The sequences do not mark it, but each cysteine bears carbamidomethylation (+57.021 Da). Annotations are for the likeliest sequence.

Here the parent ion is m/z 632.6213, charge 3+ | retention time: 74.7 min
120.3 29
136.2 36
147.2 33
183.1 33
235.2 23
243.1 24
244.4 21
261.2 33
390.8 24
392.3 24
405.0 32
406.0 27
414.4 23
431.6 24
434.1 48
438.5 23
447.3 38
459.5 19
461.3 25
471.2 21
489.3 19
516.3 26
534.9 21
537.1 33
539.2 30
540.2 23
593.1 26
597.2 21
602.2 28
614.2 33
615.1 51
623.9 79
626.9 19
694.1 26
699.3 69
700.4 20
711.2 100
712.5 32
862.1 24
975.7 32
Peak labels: y1 +K = 147.2; y2 +N = 261.2; y3 +M = 392.3; y4 +F = 539.2; y5 +C = 699.3; y6 +Y = 862.1; y6(2+) = 431.6; y9(2+) +PII = 593.1; b4 = 434.1; b5 +Y = 597.2; b6 +N = 711.2; b7(2+) +P = 405.0; b8(2+) +I = 461.3; y2-18 = 243.1; b6-17 = 694.1; p-18(3+) = 626.9; imm(F) = 120.3; imm(Y) = 136.2; y5 isotope = 700.4
Likeliest peptide: SSCVYNPIIYCFMNK, 0.99
Modified residues: only the fixed ones
Formula: C84H126N20O24S3
Cleavages seen: 11 of 14
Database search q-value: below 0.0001

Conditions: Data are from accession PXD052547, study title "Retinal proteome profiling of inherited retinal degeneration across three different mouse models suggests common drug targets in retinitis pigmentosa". Sample origin: Mus musculus. Sample conditions: material: retina; genotype: RhoP23H/WT heterozygous; health: retinitis pigmentosa model (autosomal dominant). Proteins were digested with trypsin. The measurements used Orbitrap Fusion Lumos as the mass spectrometer and HCD for fragmentation. Fragment tolerance: 0.5 m/z.